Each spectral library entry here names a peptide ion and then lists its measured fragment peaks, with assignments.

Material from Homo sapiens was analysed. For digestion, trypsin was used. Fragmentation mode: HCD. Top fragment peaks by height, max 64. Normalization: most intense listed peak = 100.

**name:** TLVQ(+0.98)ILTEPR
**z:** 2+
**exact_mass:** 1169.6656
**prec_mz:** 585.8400
# Product m/z	abundance	label
120.0804	51
129.1018	48
130.0859	12
136.0752	45
143.1171	9
147.1123	21
157.0964	15
157.1326	7
159.0758	7
159.0912	5
169.1332	7
171.1121	9
173.1279	8
175.1183	25	y1
181.0964	6
183.1483	6
185.1641	36	internal LV-CO
187.1433	100	a2
197.1284	8	b2-H2O
199.1067	7
199.1797	11	internal IL-CO
201.1225	27	internal VQ(+0.98)-CO
213.1590	20	internal LV
215.1382	76	b2
226.1181	7
227.1745	7	internal IL
229.1171	31	internal VQ(+0.98)
233.1638	7
243.1324	11	internal Q(+0.98)I
247.1096	7
249.1586	11
255.1443	12	y2-NH3
260.1951	7
261.1567	6
272.1706	53	y2
277.1529	6
283.1402	6
288.2014	7
314.2054	13	b3
342.2007	14	internal LVQ(+0.98)
401.2098	8	y3
416.2105	12
425.2399	5	b4-H2O
443.2488	13	b4
502.2596	31	y4
508.2634	10
615.3425	63	y5
616.3340	26
631.3367	14
632.3497	7
702.3627	6
715.3962	14
728.4255	60	y6
828.4838	12
839.4673	7
849.4464	10
850.4749	11
857.4682	76	y7
892.4957	6
914.4739	13
951.5095	12
956.5372	65	y8
1012.4951	10
1015.5265	12
//
Estimated probability: 0.99